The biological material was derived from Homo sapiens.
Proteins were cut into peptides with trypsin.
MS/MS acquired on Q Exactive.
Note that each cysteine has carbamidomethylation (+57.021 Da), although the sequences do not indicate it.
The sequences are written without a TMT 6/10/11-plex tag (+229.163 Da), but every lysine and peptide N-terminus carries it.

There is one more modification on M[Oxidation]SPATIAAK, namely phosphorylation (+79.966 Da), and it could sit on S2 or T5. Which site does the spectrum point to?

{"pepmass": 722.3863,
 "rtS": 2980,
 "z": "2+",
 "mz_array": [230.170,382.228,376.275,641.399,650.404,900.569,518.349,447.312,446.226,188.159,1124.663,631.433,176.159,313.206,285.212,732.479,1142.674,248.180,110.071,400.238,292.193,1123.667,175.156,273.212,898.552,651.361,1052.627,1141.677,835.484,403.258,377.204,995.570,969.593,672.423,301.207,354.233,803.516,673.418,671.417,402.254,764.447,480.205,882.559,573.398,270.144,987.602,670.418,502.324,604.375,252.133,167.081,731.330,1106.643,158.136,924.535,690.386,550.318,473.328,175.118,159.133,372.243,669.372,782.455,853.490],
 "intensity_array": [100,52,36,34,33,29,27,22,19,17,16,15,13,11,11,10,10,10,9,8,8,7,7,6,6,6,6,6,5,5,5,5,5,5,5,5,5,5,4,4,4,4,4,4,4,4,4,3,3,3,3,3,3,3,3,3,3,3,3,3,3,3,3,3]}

The site is S2, and the peptide is written M[Oxidation]S[Phospho]PATIAAK. With the modification on S2 there is a fit to y5 at 732.479, y6 at 803.516 and y7 at 900.569; with it on T5 there is not.

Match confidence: very strong
Marked peaks: {"y1": 376.275, "y2": 447.312, "y3": 518.349, "y4": 631.433, "y5": 732.479, "y6": 803.516, "y7": 900.569, "b1": 377.204, "y7-H2O": 882.559, "y8-H3PO4": 969.593, "b2-H3PO4": 446.226, "b2-CH4SO": 480.205, "p-CH4SO^2": 690.386, "internal-PAT-H2O": 252.133, "internal-PAT": 270.144, "intact tag": 230.170}